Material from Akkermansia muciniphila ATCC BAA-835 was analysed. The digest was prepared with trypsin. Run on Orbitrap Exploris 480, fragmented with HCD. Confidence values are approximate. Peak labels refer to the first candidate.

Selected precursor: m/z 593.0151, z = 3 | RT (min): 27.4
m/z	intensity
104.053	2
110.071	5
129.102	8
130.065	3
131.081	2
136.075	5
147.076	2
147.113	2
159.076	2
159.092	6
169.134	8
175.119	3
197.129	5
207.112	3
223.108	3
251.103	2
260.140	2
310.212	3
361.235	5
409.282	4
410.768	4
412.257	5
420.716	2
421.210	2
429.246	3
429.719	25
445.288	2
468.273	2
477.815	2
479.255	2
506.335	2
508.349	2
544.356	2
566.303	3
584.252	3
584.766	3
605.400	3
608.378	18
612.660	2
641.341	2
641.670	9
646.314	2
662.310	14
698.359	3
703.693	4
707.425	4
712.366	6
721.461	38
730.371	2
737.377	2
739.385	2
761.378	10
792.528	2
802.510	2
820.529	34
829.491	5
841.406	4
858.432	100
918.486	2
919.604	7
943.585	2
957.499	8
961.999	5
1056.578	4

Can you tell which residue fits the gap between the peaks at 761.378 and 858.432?
The interval measures 97.054 and matches proline (P), residue mass 97.053.

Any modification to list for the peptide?
No, there is none to report.

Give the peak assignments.
y1 at 147.08, y5 at 662.31, y6 at 761.38, y7 at 858.43, y7++ at 429.72, y8 at 957.50, y8++ at 479.26, y9 at 1056.58, b4 at 412.26, b6 at 608.38, b7 at 721.46, b7++ at 361.24, b8 at 820.53, b8++ at 410.77, b9 at 919.60, y7-NH3 at 841.41, y7-H2O++ at 420.72, y7-NH3++ at 421.21, internal-PV-CO at 169.13, internal-PV at 197.13, internal-PVL at 310.21, internal-VPVL at 409.28, internal-PVPVL at 506.34, internal-PVLVV at 508.35, internal-PVPVLV at 605.40, internal-PVTREE at 712.37

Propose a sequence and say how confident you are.
KSPVPVLVVPVTREEQ (prob. 0.99)

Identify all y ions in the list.
y1, y5, y6, y7, y8 and y9.

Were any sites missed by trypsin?
The sequence shows 2: after K1 and R13.